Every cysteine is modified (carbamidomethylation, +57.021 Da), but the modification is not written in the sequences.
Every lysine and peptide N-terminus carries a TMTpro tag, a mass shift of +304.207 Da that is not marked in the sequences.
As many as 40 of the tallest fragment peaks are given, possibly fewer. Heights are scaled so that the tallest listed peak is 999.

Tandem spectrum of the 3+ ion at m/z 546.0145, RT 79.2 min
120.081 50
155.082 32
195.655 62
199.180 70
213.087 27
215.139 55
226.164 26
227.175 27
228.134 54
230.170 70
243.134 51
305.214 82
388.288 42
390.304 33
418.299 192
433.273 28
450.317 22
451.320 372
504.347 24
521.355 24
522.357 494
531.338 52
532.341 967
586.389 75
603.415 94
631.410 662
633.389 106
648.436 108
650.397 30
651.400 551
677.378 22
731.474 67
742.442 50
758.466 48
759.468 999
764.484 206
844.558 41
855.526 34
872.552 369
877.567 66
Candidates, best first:
1) INVQLIEAK [confident]
Mods: only the fixed ones; Monoisotopic mass: 1635.0216 Da; Share of listed intensity explained: 89%; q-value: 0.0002; Observed mass: 1635.022 Da; Residues the ladder does not order: none
Fragment annotation:
y1: 451.320
y1++: 226.164
y2: 522.357
y3: 651.400
y4: 764.484
y5: 877.567
b1: 418.299
b2: 532.341
b3: 631.410
b4: 759.468
b5: 872.552
y3-H2O: 633.389
b4-NH3: 742.442
b5-NH3: 855.526
a1: 390.304
a2: 504.347
a3: 603.415
a4: 731.474
a5: 844.558
int. LI-CO: 199.180
int. IE-CO: 215.139
int. LI: 227.175
int. VQ: 228.134
int. IE: 243.134
intact tag: 305.214

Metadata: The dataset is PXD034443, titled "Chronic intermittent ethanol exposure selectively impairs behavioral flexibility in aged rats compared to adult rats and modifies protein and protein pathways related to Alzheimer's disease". Organism of origin: Rattus norvegicus. Recorded for this sample: material: hippocampus; time: young adult (8 weeks old at start); tmt mix: ethanol gavage and water gavage rats; fraction: 12. The proteins underwent trypsin digestion. Spectrometer: Q Exactive HF.